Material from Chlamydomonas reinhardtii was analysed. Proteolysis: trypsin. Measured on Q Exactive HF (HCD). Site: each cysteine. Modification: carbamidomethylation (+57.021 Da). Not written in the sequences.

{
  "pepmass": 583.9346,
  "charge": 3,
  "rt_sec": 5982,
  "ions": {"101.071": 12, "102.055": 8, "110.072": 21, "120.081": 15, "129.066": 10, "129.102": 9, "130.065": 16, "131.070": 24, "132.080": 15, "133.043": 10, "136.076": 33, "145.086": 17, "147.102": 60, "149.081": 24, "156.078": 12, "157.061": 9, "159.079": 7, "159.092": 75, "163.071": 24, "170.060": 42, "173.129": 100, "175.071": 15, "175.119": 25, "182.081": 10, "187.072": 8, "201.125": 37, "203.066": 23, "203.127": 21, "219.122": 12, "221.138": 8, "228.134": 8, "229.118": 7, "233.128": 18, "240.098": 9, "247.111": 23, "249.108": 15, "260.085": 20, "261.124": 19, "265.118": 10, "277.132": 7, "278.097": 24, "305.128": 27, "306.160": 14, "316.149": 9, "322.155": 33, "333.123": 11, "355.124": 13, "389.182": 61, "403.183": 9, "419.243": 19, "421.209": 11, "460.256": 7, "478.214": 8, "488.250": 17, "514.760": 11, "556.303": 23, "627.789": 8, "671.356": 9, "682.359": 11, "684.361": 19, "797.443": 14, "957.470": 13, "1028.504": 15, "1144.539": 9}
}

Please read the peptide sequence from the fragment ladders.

Neutral mass 1748.782 Da (precursor m/z 583.9346, 3+).

Starting from water plus a proton (19.018), the y series reads from the C-terminus:
y1 175.119: +156.101 = R
y2 306.160: +131.041 = M
y3 419.243: +113.083 = L/I
y4 556.303: +137.060 = H
y5 684.361: +128.058 = Q
y6 797.443: +113.082 = L/I
y7 957.470: +160.027 = C(+57.02)
y8 1028.504: +71.034 = A
Step from the final y ion to the whole peptide (MH+): 721.29 = residues left unassigned

Partial sequence: (721.29 Da)ACLQHLMR. Any L could be I.

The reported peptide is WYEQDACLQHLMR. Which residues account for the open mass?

The gap of 721.29 is WYEQD, calculated 721.271.
Peptide mass: 1748.776 Da (calculated).

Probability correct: 0.99
Fragment ions: 101.071: Q immonium, 102.055: E immonium, 110.072: H immonium, 133.043: C(cam) immonium, 136.076: Y immonium, 159.092: W immonium, 175.119: y1, 306.160: y2, 322.155: a2, 419.243: y3, 514.760: y8^2, 556.303: y4, 627.789: y10-NH3^2, 684.361: y5, 797.443: y6, 957.470: y7, 1028.504: y8